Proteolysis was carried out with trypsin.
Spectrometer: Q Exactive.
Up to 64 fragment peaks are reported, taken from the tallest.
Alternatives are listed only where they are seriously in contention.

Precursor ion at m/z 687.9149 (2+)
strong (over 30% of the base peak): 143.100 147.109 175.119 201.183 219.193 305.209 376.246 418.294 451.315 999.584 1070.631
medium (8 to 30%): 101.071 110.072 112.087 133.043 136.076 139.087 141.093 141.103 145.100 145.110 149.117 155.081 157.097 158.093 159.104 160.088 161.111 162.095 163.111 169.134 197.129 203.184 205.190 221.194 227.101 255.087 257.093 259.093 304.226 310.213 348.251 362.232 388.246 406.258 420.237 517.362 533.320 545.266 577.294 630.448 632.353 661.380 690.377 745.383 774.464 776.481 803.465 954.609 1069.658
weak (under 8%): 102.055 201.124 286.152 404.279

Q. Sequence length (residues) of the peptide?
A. Number of residues: 10.

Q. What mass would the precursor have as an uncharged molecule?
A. It comes to 1373.815 Da, via (m/z − 1.00728) × 2.

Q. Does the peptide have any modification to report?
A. Yes, specifically an iTRAQ 8-plex tag on the N-terminus.

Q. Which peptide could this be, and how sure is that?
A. (itraq8)-APVLLSSLDR
How sure: 0.99
Runners-up: none found

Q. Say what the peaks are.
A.
* 175.119 = y1+ +R
* 577.294 = y5+
* 690.377 = y6+ +L
* 803.465 = y7+ +L
* 999.584 = y9+ +PV
* 376.246 = b1+ +(itraq8)-A
* 158.093 = y1-NH3+
* 348.251 = a1+
* 310.213 = int PVL
* 112.087 = Imm-R-NH3

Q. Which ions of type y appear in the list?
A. y1, y5, y6, y7 and y9.

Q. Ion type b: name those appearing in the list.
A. b1.